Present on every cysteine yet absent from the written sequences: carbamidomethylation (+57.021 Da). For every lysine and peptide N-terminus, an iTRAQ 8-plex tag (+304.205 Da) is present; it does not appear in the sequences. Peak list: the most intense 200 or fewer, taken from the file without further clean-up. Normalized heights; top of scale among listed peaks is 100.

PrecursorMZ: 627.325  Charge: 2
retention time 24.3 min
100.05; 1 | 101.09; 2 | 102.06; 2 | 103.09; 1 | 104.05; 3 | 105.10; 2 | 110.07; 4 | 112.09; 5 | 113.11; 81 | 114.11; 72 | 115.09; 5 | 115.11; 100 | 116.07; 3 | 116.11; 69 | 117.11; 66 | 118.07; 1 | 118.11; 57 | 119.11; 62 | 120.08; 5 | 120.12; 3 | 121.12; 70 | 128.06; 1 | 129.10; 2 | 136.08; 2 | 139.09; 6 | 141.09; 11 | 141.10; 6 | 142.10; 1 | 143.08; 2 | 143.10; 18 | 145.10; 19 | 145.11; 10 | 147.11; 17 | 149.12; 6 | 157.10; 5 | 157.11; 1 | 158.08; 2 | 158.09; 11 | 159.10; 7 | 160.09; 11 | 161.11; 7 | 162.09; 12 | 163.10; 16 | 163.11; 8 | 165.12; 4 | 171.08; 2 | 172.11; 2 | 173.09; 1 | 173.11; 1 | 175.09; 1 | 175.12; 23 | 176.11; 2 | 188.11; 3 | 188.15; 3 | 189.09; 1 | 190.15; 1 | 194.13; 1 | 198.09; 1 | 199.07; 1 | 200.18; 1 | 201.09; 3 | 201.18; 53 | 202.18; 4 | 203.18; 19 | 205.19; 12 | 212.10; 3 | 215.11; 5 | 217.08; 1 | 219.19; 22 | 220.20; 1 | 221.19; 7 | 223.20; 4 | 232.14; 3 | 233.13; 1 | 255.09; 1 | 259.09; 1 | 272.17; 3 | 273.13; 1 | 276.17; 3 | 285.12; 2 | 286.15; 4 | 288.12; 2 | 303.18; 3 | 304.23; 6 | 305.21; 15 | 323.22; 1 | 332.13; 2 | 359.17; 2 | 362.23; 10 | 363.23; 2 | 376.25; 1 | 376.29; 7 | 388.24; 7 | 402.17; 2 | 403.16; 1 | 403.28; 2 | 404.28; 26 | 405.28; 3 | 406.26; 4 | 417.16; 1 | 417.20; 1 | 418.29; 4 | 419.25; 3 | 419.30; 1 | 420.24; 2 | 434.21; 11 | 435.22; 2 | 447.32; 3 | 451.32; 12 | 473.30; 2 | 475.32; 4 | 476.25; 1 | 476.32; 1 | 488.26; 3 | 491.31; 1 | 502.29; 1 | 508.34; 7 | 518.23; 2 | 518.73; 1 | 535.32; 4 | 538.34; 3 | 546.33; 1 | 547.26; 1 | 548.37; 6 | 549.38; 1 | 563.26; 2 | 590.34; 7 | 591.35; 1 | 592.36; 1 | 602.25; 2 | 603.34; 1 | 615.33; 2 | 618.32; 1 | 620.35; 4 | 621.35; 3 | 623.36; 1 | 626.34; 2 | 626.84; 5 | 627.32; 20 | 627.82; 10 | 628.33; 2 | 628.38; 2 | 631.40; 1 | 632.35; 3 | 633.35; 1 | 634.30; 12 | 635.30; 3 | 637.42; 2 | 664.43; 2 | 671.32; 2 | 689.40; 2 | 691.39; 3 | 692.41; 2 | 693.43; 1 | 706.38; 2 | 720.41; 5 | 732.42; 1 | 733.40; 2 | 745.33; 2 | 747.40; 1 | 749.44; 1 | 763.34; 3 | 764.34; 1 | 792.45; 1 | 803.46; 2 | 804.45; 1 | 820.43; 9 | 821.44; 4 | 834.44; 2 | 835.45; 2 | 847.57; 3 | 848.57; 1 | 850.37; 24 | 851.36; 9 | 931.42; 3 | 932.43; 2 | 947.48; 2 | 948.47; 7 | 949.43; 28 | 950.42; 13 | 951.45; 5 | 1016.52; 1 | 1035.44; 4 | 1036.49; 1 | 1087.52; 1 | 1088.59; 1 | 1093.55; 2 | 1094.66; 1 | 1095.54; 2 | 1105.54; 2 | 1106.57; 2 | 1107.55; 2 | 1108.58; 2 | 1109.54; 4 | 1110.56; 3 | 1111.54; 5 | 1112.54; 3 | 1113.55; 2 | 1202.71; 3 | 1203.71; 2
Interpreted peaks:
102.06,immonium E
104.05,immonium M
112.09,immonium R-NH3
113.11,reporter ion
114.11,reporter ion
115.11,reporter ion
116.11,reporter ion
117.11,reporter ion
118.11,reporter ion
119.11,reporter ion
120.12,reporter ion
121.12,reporter ion
157.11,y1-H2O
158.09,y1-NH3
175.12,y1
215.11,y2-NH3
232.14,y2
273.13,y5-H2O²⁺
286.15,y3-NH3
288.12,int. SEA
303.18,y3
332.13,int. AEM
376.29,a1
403.16,int. AEMA
404.28,b1
405.28,b1+i
434.21,y4
435.22,y4+i
473.30,b2-H2O
491.31,b2
563.26,y5
592.36,a3
618.32,precursor-H2O²⁺
620.35,b3
634.30,y6
635.30,y6+i
691.39,b4
745.33,y7-H2O
763.34,y7
764.34,y7+i
820.43,b5
821.44,b5+i
850.37,y8
Peptide: VSEAEMAGR
Probability: 0.99
Runners-up: none found
PTMs: only the fixed ones
Chemical formula: C44[13C]7H88N15[15N]O18S
Calculated monoisotopic mass: 1252.6388 Da
Explained intensity: 54%
Cleavages seen: 8 of 8
Observed mass: 1252.635 Da
Stretches of unproven order: none

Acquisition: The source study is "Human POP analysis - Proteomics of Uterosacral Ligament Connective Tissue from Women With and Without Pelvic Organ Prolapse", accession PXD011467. This one is from Homo sapiens. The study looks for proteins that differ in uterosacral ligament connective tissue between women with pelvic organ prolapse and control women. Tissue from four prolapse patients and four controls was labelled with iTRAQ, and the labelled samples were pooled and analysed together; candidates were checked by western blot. Sample conditions: material: uterosacral ligament connective tissue. The digest was prepared with trypsin. Mass spectrometer: Q Exactive.